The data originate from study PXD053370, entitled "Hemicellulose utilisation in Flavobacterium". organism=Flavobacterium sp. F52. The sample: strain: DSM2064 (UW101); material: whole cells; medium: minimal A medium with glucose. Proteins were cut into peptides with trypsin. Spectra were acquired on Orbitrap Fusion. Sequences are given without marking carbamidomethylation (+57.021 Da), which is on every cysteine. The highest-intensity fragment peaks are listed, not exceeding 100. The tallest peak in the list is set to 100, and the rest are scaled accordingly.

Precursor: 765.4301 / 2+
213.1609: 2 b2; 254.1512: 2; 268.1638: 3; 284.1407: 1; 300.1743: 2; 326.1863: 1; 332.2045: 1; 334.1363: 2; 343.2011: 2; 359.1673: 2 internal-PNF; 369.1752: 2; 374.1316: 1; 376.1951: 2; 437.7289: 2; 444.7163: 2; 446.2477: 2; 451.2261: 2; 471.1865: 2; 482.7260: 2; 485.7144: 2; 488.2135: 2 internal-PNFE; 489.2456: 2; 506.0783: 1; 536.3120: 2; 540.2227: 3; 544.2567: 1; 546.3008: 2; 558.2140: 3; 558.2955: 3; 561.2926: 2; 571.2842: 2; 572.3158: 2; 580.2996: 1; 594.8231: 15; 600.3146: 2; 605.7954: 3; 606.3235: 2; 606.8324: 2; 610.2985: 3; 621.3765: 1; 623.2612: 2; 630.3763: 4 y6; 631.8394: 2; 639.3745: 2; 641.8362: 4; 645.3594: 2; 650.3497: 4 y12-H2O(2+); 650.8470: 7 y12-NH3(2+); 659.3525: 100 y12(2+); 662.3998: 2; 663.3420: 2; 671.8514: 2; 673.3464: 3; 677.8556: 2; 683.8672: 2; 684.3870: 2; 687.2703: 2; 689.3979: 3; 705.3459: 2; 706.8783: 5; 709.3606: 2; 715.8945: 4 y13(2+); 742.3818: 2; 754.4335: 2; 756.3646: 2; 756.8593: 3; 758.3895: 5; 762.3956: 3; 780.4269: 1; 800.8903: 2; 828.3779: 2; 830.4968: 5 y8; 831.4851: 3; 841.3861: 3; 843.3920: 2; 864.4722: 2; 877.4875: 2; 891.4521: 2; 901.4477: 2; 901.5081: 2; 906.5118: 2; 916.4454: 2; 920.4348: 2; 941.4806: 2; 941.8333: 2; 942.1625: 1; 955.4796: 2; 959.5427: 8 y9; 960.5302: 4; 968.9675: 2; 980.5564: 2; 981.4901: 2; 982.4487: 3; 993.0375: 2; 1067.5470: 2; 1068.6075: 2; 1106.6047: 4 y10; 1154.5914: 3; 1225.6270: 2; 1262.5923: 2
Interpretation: VLPNFESLEVALAK 90%
Elemental formula: C71H116N16O21 | Calculated monoisotopic mass: 1528.8501 Da | Precursor error: -2.9 ppm | Explained intensity: 41% | Cleavages seen: 6 of 13 | Source protein: Thiol-disulfide oxidoreductase ResA (resA_6, A0AAC9D185) | Residues: 240-253 | Residues whose order the peaks leave open: P3-N4, S7-L8, E9-K14